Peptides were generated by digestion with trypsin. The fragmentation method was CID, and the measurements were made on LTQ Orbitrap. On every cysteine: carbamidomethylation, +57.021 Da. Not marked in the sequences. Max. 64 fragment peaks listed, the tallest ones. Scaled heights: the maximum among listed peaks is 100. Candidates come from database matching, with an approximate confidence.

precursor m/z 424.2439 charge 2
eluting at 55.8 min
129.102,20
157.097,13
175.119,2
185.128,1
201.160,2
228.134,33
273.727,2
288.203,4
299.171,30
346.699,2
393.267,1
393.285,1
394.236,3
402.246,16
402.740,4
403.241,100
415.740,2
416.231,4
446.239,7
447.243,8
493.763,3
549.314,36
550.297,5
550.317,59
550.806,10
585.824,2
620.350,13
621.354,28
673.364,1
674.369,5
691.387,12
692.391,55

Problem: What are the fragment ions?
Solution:
175.12: y1
288.20: y2
402.25: y3
549.31: y4
620.35: y5
691.39: y6
157.10: b1
228.13: b2
299.17: b3
446.24: b4
673.36: b6
129.10: a1

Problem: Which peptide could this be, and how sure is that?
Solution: [+43.0058]-IAAFNIR, strong

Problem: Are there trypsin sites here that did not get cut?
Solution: There are none.

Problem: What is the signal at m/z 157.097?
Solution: That peak, m/z 157.097, is b1: the first residue (I), charge 1+.

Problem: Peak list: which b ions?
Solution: b1, b2, b3, b4 and b6.

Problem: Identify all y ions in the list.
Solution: y1, y2, y3, y4, y5 and y6.